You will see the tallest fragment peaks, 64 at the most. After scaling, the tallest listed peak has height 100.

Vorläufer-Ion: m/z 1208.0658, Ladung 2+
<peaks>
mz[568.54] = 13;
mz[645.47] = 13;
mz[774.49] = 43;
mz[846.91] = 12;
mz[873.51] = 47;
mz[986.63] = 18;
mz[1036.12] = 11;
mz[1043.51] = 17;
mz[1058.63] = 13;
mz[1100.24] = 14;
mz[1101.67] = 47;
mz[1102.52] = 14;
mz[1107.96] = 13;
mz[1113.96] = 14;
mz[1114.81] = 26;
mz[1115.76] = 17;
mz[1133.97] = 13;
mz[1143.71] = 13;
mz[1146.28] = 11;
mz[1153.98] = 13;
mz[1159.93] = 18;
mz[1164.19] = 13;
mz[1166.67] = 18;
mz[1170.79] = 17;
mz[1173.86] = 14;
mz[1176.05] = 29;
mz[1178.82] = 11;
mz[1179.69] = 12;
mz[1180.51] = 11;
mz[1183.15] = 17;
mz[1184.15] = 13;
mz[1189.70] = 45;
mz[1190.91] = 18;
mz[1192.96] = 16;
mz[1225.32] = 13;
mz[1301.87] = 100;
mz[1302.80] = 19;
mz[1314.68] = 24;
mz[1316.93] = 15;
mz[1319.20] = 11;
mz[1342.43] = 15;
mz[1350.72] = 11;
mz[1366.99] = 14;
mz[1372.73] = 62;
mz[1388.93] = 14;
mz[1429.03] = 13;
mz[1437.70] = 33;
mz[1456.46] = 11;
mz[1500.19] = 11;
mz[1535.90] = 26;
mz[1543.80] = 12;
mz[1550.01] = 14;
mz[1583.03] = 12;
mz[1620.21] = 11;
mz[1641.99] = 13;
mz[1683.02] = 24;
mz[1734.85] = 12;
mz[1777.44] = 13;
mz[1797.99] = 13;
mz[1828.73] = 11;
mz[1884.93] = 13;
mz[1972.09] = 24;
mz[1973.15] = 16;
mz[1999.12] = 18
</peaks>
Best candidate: SEQVSSDM[Oxidation]YASIDLVEEVIER 0.99
PTMs: oxidation on M8; Elemental formula: C101H163N25O41S; Error: +0.5 ppm; Matched intensity: 47%; Cleavages seen: 15 of 20; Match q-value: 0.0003; From protein: Ribosome hibernation promoting factor (hpf, A0A1M6DHM2); Residues: 63-83; Taxon: Butyrivibrio fibrisolvens; Precursor neutral mass: 2414.117 Da; Order not fixed by the main ion series: S1-E2, S11-I12, E17-V18, I19-R21
Matched peaks: 645.47 is y5, 774.49 is y6, 873.51 is y7, 986.63 is y8, 1101.67 is y9, 1301.87 is y11, 1372.73 is y12, 1535.90 is y13, 1683.02 is y14, 1797.99 is y15, 1884.93 is y16, 1972.09 is y17, 1036.12 is y18(2+), 1100.24 is y19(2+), 1043.51 is b9, 1314.68 is b12, 1641.99 is b15, 1999.12 is b18, 1102.52 is y9 isotope, 1302.80 is y11 isotope, 1973.15 is y17 isotope

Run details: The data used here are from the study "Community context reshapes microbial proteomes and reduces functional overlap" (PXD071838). Seven gut bacterial species were grown in YCFA medium with wheat straw fiber or fructose as single cultures, pairwise cultures and four-member consortia to test how community partners reshape each species' proteome. Cell pellets and culture supernatants were profiled by GeLC-MS/MS or fractionated shotgun proteomics. The digestion used trypsin. Peptide fragmentation: CID. Fragments were measured at unit resolution, so match them within 0.5 m/z.